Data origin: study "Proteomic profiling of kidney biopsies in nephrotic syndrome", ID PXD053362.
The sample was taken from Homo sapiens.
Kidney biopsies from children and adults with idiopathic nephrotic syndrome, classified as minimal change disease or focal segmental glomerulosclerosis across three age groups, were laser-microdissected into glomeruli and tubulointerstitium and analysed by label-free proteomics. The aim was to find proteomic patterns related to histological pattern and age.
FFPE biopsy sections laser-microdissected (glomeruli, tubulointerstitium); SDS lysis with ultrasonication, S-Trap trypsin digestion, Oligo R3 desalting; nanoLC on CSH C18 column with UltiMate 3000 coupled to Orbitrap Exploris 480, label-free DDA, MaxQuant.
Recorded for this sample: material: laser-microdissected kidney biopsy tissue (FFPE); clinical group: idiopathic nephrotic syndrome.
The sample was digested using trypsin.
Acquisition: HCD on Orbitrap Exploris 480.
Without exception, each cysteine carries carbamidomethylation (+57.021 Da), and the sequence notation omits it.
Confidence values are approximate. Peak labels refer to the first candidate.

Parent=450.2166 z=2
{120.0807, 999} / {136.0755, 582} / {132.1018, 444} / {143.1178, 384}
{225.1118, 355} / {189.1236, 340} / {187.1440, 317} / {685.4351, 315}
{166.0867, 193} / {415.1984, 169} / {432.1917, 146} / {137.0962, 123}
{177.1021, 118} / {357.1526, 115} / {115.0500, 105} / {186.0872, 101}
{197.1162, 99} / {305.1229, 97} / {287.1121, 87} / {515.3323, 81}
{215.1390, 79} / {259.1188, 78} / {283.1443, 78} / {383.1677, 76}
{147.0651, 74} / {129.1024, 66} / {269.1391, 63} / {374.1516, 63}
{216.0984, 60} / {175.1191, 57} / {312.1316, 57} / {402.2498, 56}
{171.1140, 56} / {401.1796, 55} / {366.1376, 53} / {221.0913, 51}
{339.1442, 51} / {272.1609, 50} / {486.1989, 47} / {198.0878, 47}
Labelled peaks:
132.1018	y1 +L
189.1236	y2 +G
186.0872	b2 +AN
401.1796	b4 +NT
171.1140	y2-H2O
383.1677	b4-H2O
198.0878	NT-H2O internal
216.0984	NT internal
221.0913	YG internal
120.0807	imm(F)
136.0755	imm(Y)
Candidates, best first:
1. ANNTFYGL | 95%
Calculated monoisotopic mass: 898.4185 Da | Share of listed intensity explained: 44% | Backbone bonds with an ion: 4 of 7 | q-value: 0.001 | From protein: Aldehyde dehydrogenase 1A1 (ALDH1A1, P00352) | Position in protein: 421-428 | Taxon: Homo sapiens | Peptide ends: one end was not made by the enzyme | Order not fixed by the main ion series: A1-N2, N3-T4, F5-Y6